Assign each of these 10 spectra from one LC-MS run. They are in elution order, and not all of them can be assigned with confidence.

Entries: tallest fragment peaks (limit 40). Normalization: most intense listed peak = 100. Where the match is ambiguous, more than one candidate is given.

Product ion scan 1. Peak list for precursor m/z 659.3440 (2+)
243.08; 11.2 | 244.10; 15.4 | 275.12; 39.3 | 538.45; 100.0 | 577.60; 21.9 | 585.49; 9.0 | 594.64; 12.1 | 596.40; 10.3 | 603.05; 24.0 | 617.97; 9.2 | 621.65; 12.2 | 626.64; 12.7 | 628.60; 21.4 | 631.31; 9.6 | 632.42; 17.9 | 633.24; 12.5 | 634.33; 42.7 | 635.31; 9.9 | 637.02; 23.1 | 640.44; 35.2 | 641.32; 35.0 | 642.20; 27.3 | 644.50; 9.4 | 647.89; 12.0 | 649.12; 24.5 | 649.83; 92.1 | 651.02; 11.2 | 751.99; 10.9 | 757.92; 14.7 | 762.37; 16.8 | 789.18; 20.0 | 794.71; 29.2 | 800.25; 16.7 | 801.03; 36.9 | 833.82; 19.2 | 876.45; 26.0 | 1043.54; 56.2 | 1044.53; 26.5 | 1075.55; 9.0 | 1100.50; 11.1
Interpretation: IEAQNKPFDAK[+57.0215]
Chance of being right: 0.60
Competing matches: IEAQNKPFD[+57.0215]AK - 0.05
Same sequence; the site is what is uncertain.
Annotated peaks for the first candidate:
275.12,y2
634.33,y5
762.37,y6
876.45,y7
1075.55,y9
538.45,y9++
603.05,y10++
243.08,b2
1043.54,b9
635.31,y5 13C
1044.53,b9 13C

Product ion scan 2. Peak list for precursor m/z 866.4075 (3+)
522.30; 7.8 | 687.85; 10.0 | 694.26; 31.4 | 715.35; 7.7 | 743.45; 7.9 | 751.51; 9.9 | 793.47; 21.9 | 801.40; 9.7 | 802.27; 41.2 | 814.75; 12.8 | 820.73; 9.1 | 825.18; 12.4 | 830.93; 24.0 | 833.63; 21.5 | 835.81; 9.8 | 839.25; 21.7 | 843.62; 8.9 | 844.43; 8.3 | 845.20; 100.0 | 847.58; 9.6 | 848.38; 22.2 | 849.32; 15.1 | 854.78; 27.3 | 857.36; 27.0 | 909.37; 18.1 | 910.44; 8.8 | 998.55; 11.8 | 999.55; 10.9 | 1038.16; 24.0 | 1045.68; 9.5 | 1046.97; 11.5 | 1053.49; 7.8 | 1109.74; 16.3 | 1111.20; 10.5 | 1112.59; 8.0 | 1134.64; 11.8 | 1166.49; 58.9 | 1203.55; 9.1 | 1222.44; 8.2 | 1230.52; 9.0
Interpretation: HQIQSYTC[+57.0215]EIDALKGTNDSLM[+15.9949]R picked at isotope +1
Chance of being right: 0.35
Competing matches: HQIQSYTC[+57.0215]EIDALKGTN[+0.9840]DSLM[+15.9949]R - 0.30; HQIQ[+0.9840]SYTC[+57.0215]EIDALKGTNDSLM[+15.9949]R - 0.05
Annotated peaks for the first candidate:
522.30,y4
751.51,y6
909.37,y8
1045.68,y18++
1109.74,y19++
1166.49,y20++
1230.52,y21++
820.73,y21+++
1038.16,b18++
910.44,y8 13C

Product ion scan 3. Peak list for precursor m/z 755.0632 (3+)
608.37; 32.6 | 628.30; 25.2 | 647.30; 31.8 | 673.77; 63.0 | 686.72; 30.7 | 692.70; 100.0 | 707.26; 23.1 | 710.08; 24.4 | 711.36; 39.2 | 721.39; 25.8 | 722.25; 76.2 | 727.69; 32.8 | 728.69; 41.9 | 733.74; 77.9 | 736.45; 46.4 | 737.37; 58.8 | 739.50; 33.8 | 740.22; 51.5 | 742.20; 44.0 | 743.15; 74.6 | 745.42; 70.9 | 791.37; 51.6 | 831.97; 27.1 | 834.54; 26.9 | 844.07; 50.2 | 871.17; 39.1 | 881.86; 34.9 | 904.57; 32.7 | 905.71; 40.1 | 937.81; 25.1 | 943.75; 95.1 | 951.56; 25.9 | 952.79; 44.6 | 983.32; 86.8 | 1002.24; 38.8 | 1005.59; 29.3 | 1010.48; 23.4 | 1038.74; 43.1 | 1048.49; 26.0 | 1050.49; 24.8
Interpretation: [+57.0215]-LQGGKDFNMPLTISSLKDGGK
Chance of being right: 0.35
Annotated peaks:
791.37,y8
904.57,y9
1005.59,y10
608.37,y12++
673.77,y13++
983.32,y19++
1048.49,b9
737.37,b13++
1002.24,b18++
628.30,a6
1050.49,b20-NH3++ or b20-H2O++

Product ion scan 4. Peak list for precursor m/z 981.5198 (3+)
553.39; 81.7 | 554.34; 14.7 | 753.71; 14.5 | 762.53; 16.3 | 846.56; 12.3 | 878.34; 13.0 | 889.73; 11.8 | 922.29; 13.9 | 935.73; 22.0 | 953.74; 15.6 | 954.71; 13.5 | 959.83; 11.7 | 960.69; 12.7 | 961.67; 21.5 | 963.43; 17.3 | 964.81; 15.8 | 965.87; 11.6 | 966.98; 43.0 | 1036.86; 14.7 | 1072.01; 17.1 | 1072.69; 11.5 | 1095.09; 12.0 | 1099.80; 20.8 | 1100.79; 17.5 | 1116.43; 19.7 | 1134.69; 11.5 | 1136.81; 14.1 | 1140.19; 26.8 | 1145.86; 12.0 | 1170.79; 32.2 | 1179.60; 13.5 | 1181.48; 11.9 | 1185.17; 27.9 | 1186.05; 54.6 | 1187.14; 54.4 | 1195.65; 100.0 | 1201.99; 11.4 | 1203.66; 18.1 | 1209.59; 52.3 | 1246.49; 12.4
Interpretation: VTLEYRPVIDKTLNEADC[+57.0215]ATVPPAIR picked at isotope +1
Chance of being right: 0.30
Competing matches: VTLEYR[+0.9840]PVIDKTLNEADC[+57.0215]ATVPPAIR - 0.05
A deamidated peptide is hard to tell from a heavier isotope of the unmodified one.
Annotated peaks for the first candidate:
553.39,y5
753.71,y7
1099.80,y10
1170.79,y11
762.53,b6
1072.01,b9
922.29,b16++
1145.86,b20++
1136.81,b20-H2O++
554.34,y5 13C
1100.79,y10 13C

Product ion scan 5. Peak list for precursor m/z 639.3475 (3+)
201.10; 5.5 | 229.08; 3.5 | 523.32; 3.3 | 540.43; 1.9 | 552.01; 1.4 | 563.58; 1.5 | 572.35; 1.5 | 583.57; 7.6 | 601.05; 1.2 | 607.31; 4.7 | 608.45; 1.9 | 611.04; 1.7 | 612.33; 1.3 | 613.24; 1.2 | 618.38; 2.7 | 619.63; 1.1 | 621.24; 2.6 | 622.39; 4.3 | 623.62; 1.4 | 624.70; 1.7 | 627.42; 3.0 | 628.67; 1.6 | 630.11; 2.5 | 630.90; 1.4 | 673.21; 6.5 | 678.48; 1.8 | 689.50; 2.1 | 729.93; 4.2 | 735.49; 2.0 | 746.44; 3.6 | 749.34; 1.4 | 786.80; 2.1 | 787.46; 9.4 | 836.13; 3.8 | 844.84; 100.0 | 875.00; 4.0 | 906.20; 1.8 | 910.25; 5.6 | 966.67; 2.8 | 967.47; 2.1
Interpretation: DIDDLELTLAKVEK[+57.0215]EK
Chance of being right: 0.20
Competing matches: DIDDLELTLAKVE[+57.0215]KEK - 0.05; DIDDLELTLAKVEKE[+57.0215]K - 0.05
Same sequence; the site is what is uncertain.
Annotated peaks for the first candidate:
689.50,y5
786.80,y13++
844.84,y14++
229.08,b2
201.10,a2

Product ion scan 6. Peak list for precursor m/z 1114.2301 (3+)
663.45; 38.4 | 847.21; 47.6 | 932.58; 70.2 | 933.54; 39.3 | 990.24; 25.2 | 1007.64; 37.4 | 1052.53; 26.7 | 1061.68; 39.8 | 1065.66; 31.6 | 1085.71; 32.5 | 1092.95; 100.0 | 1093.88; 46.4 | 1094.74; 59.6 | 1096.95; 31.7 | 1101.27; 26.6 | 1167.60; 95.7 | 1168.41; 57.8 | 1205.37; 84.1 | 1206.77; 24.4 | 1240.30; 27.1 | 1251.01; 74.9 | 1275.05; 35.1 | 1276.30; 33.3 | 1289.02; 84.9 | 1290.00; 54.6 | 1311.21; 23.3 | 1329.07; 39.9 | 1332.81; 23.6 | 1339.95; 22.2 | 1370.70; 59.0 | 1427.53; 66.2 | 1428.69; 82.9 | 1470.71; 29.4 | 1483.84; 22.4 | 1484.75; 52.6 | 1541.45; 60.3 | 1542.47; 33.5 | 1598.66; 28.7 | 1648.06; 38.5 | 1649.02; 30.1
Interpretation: unknown

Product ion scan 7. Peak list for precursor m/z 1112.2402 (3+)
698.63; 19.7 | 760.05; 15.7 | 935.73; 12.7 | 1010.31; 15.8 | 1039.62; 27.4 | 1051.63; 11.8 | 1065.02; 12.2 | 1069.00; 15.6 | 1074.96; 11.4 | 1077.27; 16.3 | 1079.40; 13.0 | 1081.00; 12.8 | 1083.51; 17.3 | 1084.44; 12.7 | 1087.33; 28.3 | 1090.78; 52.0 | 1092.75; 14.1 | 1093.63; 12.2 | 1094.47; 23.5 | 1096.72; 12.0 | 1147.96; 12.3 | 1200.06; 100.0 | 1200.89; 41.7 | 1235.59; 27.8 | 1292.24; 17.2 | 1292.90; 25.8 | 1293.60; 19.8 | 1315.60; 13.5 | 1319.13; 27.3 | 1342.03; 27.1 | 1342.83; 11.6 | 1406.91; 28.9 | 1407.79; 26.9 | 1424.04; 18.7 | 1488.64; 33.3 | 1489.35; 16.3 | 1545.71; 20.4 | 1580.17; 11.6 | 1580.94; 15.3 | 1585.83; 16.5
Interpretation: not identified

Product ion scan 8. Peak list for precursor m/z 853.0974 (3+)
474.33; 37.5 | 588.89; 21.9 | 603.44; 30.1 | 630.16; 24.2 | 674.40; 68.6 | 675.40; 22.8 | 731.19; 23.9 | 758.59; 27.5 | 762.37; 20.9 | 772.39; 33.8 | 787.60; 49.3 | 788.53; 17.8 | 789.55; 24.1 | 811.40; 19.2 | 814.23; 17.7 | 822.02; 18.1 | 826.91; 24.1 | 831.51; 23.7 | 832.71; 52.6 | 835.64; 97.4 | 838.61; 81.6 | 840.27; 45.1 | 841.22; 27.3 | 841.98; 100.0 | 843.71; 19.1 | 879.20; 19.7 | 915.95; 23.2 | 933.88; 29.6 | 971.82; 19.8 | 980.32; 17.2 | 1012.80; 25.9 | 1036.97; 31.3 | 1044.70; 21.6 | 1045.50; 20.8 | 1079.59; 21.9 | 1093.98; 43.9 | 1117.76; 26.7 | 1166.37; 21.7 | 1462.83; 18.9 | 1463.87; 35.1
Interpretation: ENKNLQQEISDLTEQIAEGGK[+57.0215]R
Chance of being right: 0.70
Annotated peaks:
474.33,y4
603.44,y5
674.40,y6
1044.70,y9
630.16,y11++
731.19,y13++
915.95,y16++
980.32,y17++
1036.97,y18++
1093.98,y19++
772.39,y20+++
822.02,b14++
1079.59,b9-H2O
787.60,y7 or y14++
675.40,y6 13C

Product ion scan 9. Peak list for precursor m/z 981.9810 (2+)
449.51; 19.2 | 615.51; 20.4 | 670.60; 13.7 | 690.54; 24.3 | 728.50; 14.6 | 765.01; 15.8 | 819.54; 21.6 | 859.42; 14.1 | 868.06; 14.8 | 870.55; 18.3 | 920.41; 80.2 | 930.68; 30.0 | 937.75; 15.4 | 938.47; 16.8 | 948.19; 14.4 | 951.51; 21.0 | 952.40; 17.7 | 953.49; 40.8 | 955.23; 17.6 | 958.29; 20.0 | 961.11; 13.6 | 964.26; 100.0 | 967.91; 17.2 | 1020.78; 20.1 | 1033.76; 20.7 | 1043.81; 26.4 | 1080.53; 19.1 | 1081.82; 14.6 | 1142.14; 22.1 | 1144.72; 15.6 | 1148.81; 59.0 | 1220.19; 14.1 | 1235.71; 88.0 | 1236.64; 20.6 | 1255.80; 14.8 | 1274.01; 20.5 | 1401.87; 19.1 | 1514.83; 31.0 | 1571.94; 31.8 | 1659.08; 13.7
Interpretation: N[+0.9840]LQEEISDLTEQLGSTGK
Chance of being right: 0.90
Competing matches: NLQ[+0.9840]EEISDLTEQLGSTGK - 0.05
Same sequence; the site is what is uncertain.
Modifications: deamidation on N1
Annotated peaks for the first candidate:
449.51,y5
690.54,y7
819.54,y8
920.41,y9
1033.76,y10
1148.81,y11
1235.71,y12
868.06,y16++
615.51,b5
728.50,b6
930.68,b8
1043.81,b9
1144.72,b10
1274.01,b11
1401.87,b12
1514.83,b13
1571.94,b14
1659.08,b15
1255.80,b11-H2O
1236.64,y12 13C

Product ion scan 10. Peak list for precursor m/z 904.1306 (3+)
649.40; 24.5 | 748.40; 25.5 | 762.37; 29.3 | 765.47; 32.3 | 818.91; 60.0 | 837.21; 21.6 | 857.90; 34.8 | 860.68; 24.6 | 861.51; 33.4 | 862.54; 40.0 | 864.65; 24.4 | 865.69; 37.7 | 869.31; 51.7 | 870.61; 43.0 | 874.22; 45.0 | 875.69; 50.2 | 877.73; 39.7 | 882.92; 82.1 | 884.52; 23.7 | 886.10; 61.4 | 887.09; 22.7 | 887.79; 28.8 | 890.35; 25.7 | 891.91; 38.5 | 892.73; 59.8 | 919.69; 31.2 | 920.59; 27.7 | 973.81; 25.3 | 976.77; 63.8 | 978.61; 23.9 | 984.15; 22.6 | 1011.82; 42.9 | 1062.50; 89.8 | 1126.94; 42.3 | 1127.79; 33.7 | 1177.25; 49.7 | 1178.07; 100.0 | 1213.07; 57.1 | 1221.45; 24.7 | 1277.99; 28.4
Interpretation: VGEATETALTTLVEK[+58.0055]MNVFNTEVR
Chance of being right: 0.35
Annotated peaks:
765.47,y6
864.65,y7
978.61,y8
762.37,y12++
818.91,y13++
869.31,y14++
976.77,y16++
1062.50,y18++
1126.94,y19++
1178.07,y20++
1213.07,y21++
1277.99,y22++
973.81,b18++
748.40,y6-NH3
860.68,y14-H2O++

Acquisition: Organism(s): Mus musculus. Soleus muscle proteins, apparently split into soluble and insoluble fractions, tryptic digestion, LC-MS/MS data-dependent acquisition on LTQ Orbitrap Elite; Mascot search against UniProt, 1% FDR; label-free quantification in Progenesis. The digesting enzyme was trypsin. Measured on LTQ Orbitrap Elite (CID). The fragment scans are low resolution (about ±0.5 m/z).